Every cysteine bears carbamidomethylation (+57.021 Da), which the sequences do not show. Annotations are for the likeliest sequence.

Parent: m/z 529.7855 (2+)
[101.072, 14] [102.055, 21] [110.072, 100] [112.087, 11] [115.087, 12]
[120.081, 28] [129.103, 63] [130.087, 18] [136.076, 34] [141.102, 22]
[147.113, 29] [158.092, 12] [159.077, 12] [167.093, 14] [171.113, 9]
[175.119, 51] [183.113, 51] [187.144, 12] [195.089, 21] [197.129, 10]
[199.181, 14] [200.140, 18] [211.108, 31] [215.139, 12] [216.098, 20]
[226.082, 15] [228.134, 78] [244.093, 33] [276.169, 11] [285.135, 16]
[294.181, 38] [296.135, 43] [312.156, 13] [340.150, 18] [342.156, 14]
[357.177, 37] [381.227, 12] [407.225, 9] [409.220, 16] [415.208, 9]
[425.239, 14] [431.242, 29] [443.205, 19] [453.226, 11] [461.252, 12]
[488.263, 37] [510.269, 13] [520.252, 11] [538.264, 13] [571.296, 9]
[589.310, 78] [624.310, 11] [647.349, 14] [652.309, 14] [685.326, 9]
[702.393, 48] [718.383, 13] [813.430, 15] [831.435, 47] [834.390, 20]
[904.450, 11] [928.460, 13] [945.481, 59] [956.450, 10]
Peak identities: 147.113 is y1; 294.181 is y2; 431.242 is y3; 488.263 is y4; 589.310 is y5; 702.393 is y6; 831.435 is y7; 945.481 is y8; 228.134 is b2; 357.177 is b3; 129.103 is y1-H2O; 130.087 is y1-NH3; 276.169 is y2-H2O; 571.296 is y5-H2O; 813.430 is y7-H2O; 928.460 is y8-NH3; 211.108 is b2-NH3; 340.150 is b3-NH3; 200.140 is a2; 159.077 is internal-TG; 167.093 is internal-GH-CO; 187.144 is internal-LT-CO; 195.089 is internal-GH; 197.129 is internal-LT-H2O; 215.139 is internal-LT; 216.098 is internal-NE-CO; 226.082 is internal-NE-H2O; 244.093 is internal-NE; 285.135 is internal-HF; 296.135 is internal-TGH; 342.156 is internal-GHF; 409.220 is internal-LTGH; 443.205 is internal-TGHF; 102.055 is E immonium; 110.072 is H immonium; 120.081 is F immonium
Suggested sequence: INELTGHFK (99%)
Chemical formula: C48H75N13O14
Precursor error: +0.8 ppm
Intensity explained: 70%
Bonds covered: 8 of 8
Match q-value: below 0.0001
Measured neutral mass: 1057.556 Da
Order not fixed by the main ion series: none

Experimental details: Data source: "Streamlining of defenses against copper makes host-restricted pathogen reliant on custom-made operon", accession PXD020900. Sample species: Bordetella bronchiseptica. The sample: material: cells; medium: Stainer-Scholte medium. Digestion: trypsin. These spectra were measured on Q Exactive.